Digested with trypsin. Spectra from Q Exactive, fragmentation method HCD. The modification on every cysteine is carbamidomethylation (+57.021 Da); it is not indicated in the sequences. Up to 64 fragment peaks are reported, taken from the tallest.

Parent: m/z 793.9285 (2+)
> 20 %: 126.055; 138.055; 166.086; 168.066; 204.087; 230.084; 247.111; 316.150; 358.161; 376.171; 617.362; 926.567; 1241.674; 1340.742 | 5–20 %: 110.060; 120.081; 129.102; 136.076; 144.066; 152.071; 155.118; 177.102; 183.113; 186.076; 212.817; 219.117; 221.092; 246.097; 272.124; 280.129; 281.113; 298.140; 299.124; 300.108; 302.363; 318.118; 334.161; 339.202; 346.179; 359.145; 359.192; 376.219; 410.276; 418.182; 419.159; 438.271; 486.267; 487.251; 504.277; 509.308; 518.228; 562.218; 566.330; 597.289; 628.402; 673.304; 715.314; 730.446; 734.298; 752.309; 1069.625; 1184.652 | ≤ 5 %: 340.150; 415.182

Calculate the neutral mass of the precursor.
1585.842 Da, where the mass equals 2 times (m/z − 1.00728).

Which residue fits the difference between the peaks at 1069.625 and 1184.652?
The difference is 115.027, which corresponds to aspartate (D), residue mass 115.027.

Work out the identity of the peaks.
129.102  y1-18
183.113  b2-64
219.117  a2
247.111  b2
272.124  int(VGD)
339.202  b4-64
346.179  b3
359.192  y3-17
376.219  y3
415.182  int(VGDE[+14.0157])
419.159  int(M[+15.9949]VGD)
486.267  y4-18
487.251  y4-17
504.277  y4
518.228  b5
597.289  b6-64
617.362  y5
730.446  y6
926.567  y8
1069.625  y9
1184.652  y10
1241.674  y11
1340.742  y12

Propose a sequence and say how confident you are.
#1 VM[+15.9949]VGDE[+14.0157]PVIIQQTK	fairly high

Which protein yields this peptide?
Protein tyrosine phosphatase (C3928_04755, A0A2S6F1M7), residues 22 to 35 (shared; other genes: 3).

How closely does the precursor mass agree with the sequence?
We calculate m/z 793.9265, so the error is +2.5 ppm.

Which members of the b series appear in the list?
b2, b3 and b5.

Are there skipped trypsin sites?
No site was missed.